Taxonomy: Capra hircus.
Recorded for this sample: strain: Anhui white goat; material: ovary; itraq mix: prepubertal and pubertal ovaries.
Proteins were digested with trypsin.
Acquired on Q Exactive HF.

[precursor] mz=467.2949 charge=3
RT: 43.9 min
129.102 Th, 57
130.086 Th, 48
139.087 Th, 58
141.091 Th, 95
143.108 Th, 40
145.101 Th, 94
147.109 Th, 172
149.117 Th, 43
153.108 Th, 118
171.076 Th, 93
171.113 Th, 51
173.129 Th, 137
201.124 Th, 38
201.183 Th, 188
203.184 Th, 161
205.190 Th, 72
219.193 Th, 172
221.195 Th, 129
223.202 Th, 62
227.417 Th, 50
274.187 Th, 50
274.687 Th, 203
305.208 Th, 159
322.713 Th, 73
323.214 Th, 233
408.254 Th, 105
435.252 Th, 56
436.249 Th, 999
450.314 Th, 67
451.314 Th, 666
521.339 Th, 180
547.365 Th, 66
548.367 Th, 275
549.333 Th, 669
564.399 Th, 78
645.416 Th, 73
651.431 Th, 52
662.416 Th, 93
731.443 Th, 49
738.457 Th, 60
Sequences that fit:
  (+304.21)-MLISSIK(+304.21), very high
Modified residues: an iTRAQ 8-plex tag on the N-terminus and an iTRAQ 8-plex tag on K7
Share of listed intensity explained: 53%
Bonds covered: 6 of 6
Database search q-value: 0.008
Stretches of unproven order: none
Fragment matches: y2-NH3^2+ (274.187); intact tag (305.208); a1 (408.254); b1 (436.249); y1 (451.314); a2 (521.339); y2-NH3 (547.365); b2 (549.333); y2 (564.399); y3 (651.431); b3 (662.416); b4-H2O (731.443); y4 (738.457)